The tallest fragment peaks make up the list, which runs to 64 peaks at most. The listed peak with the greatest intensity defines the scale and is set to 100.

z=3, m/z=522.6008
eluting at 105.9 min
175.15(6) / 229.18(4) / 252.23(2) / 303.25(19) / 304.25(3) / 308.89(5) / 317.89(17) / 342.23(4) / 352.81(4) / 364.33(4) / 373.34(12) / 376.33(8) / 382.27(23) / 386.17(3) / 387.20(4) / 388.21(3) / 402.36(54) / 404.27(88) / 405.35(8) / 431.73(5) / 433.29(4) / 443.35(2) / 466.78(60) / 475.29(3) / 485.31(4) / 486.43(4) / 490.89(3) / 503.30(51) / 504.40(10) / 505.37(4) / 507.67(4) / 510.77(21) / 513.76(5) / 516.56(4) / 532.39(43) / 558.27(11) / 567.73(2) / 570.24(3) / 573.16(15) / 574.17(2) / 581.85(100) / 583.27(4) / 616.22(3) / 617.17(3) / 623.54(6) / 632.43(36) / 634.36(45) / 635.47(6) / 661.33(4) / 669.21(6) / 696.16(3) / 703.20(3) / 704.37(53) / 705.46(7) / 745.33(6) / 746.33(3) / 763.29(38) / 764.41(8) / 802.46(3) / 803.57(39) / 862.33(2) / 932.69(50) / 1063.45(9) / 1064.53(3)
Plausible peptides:
* [TMT6plex]-EVDMVEMVTQR - firm
Chemical formula: C62[13C]4H113N16[15N]O22S2; Theoretical neutral mass: 1564.7792 Da; Precursor mass error: +0.9 ppm; Explained intensity: 84%; Bond coverage: 7 of 10; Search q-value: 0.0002; From protein: Nicotinate phosphoribosyltransferase (PAPYR_260, A0ABQ8UV92); Protein positions: 238-248; Protein's organism: Paratrimastix pyriformis
Fragment ions:
175.15(6) (y1) / 229.18(4) (?) / 252.23(2) (?) / 303.25(19) (y2) / 304.25(3) (?) / 308.89(5) (?) / 317.89(17) (y5++) / 342.23(4) (?) / 352.81(4) (?) / 364.33(4) (?) / 373.34(12) (y6-H2O++) / 376.33(8) (?) / 382.27(23) (y6++) / 386.17(3) (y3-H2O) / 387.20(4) (y3-NH3) / 388.21(3) (?) / 402.36(54) (b5++) / 404.27(88) (y3) / 405.35(8) (y3 isotope) / 431.73(5) (y7++) / 433.29(4) (?) / 443.35(2) (?) / 466.78(60) (b6++) / 475.29(3) (?) / 485.31(4) (y4-H2O) / 486.43(4) (?) / 490.89(3) (?) / 503.30(51) (y4) / 504.40(10) (y4 isotope) / 505.37(4) (?) / 507.67(4) (?) / 510.77(21) (?) / 513.76(5) (?) / 516.56(4) (?) / 532.39(43) (b7++) / 558.27(11) (?) / 567.73(2) (?) / 570.24(3) (?) / 573.16(15) (b3 or b8-H2O++) / 574.17(2) (?) / 581.85(100) (b8++) / 583.27(4) (?) / 616.22(3) (?) / 617.17(3) (?) / 623.54(6) (?) / 632.43(36) (b9++) / 634.36(45) (y5) / 635.47(6) (y5 isotope) / 661.33(4) (?) / 669.21(6) (?) / 696.16(3) (?) / 703.20(3) (?) / 704.37(53) (b4) / 705.46(7) (b4 isotope) / 745.33(6) (?) / 746.33(3) (?) / 763.29(38) (y6) / 764.41(8) (y6 isotope) / 802.46(3) (?) / 803.57(39) (b5) / 862.33(2) (y7) / 932.69(50) (b6) / 1063.45(9) (b7) / 1064.53(3) (b7 isotope)

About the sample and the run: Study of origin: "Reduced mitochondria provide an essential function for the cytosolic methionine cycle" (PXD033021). organism=Paratrimastix pyriformis. Experimental condition: material: cells; tmt channels: differential centrifugation subcellular fractions (LOPIT). The digest was prepared with trypsin. The fragmentation method was CID, and the measurements were made on Orbitrap Fusion. Fragment tolerance: 0.5 m/z.